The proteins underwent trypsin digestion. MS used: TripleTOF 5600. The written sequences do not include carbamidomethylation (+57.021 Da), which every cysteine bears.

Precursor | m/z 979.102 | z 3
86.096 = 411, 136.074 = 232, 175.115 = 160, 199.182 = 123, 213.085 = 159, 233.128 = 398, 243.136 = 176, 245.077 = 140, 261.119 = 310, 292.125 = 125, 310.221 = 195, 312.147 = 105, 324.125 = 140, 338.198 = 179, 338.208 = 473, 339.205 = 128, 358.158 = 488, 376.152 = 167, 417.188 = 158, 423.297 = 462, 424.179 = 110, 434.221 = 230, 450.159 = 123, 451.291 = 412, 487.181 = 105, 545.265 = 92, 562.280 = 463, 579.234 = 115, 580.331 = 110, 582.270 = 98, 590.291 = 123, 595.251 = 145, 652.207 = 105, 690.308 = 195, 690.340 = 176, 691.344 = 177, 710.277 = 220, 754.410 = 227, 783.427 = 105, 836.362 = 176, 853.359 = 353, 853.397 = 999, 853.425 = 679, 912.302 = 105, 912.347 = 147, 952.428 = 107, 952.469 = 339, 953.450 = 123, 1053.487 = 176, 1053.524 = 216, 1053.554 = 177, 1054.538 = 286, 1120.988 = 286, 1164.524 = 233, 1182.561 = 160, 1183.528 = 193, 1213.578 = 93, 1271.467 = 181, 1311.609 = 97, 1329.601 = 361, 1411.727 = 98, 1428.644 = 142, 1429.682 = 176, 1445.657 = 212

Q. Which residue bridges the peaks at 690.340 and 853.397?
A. The separation is 163.057, consistent with tyrosine (Y) at residue mass 163.063.

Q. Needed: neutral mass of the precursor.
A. Multiplying (m/z − 1.00728) by 3 gives a neutral mass of 2934.284 Da.

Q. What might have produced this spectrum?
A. (pyro)-QLIIEDPYYGNDSDFETVYQQCVR, probability 0.99

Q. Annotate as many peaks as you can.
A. 86.096 imm L/I; 136.074 imm Y; 338.208 b3; 376.152 int(DPY); 417.188 y3-NH3; 423.297 a4; 434.221 y3; 451.291 b4; 562.280 y4; 580.331 b5; 595.251 int(PYYGN); 690.340 y5; 710.277 int(PYYGND); 836.362 y6-NH3; 853.397 y6; 952.469 y7; 1053.524 y8; 1120.988 y18(2+); 1164.524 y9-H2O; 1182.561 y9; 1311.609 y10-H2O; 1329.601 y10